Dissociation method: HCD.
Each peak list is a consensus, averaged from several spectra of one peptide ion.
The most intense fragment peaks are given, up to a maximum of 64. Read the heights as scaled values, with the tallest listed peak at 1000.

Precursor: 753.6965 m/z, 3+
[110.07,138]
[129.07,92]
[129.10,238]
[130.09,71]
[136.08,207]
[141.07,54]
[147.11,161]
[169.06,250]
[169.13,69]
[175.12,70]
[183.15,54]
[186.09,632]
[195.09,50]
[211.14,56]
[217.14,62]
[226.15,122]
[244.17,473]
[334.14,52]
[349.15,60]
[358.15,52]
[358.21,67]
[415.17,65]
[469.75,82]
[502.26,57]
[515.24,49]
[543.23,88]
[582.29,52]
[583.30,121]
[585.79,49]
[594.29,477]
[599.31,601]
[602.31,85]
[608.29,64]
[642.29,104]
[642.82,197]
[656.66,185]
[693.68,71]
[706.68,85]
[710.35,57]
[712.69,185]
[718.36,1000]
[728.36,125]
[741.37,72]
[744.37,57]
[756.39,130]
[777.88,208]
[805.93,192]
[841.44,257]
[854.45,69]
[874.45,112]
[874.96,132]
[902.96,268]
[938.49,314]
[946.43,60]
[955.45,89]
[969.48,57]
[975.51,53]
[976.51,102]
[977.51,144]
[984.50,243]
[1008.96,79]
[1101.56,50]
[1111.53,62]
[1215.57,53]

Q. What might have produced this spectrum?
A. GQYGH[Acetyl]VVIDM[Oxidation]YPLEPGSNPK - confident, 99%

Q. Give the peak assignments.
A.
110.07 → imm(H)
129.10 → y1-H2O
130.09 → y1-NH3
136.08 → imm(Y)
147.11 → y1
169.06 → b2-NH3
186.09 → b2
226.15 → y2-H2O
244.17 → y2
349.15 → b3
358.21 → y3
469.75 → y9 2+
502.26 → y5
582.29 → y6-NH3
599.31 → y6
710.35 → y7-H2O
728.36 → y7
841.44 → y8
938.49 → y9
1101.56 → y10

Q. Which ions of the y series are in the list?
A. y1, y2, y3, y5, y6, y7, y8, y9 and y10.

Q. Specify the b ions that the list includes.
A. b2 and b3.